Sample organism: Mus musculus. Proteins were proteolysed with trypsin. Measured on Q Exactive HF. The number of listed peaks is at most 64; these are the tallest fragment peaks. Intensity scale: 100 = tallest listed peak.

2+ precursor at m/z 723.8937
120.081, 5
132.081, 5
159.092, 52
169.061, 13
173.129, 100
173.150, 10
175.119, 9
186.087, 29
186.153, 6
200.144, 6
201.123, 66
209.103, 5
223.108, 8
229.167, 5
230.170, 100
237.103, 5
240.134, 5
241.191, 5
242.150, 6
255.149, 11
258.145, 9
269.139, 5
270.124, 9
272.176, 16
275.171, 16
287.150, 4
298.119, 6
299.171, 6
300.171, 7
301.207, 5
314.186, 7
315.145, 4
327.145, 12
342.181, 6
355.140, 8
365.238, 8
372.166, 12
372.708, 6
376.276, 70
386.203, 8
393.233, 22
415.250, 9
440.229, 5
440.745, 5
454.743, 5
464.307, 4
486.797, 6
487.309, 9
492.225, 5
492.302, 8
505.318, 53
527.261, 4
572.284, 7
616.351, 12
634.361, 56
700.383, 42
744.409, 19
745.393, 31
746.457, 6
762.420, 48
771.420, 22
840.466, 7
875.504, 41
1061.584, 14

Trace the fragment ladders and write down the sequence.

Precursor m/z 723.8937 at 2+ works out to 1445.773 Da neutral mass.

Beginning at water plus a proton (19.018), read the y ions from the C-terminus:
y1 376.276: +357.258 = K(+229.16)
y2 505.318: +129.042 = E
y3 634.361: +129.043 = E
y4 762.420: +128.059 = Q
y5 875.504: +113.084 = L/I
y6 1061.584: +186.080 = W
Remaining mass between the last y ion and MH+: 385.20 = an unassigned stretch

The b series is read from the N-terminus and starts from a proton (1.007):
b2 201.123: +200.116 = a gap that fits L/I + S, or T + V (order open)
b3 258.145: +57.022 = G
b4 386.203: +128.058 = Q
b5 572.284: +186.081 = W

Result: [gap 200.116]GQWLQEEK(+229.16), incomplete where a mass is shown. Any L could be I.

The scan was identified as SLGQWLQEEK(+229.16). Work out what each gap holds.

SL accounts for the 200.116 gap (calc. 200.116).
The whole peptide comes to 1445.772 Da, against 1445.773 measured.

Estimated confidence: 99%
Fragment assignments:
159.092 → Imm-W
173.129 → a2
186.087 → GQ internal
201.123 → b2
230.170 → intact tag
240.134 → b3-H2O
242.150 → LQ internal
258.145 → b3
272.176 → WL-CO internal
287.150 → QW-CO internal
299.171 → LGQ internal
300.171 → WL internal
315.145 → QW internal
372.166 → GQW internal
376.276 → y1
386.203 → b4
487.309 → y2-H2O
505.318 → y2
572.284 → b5
616.351 → y3-H2O
634.361 → y3
744.409 → y4-H2O
745.393 → y4-NH3
762.420 → y4
875.504 → y5
1061.584 → y6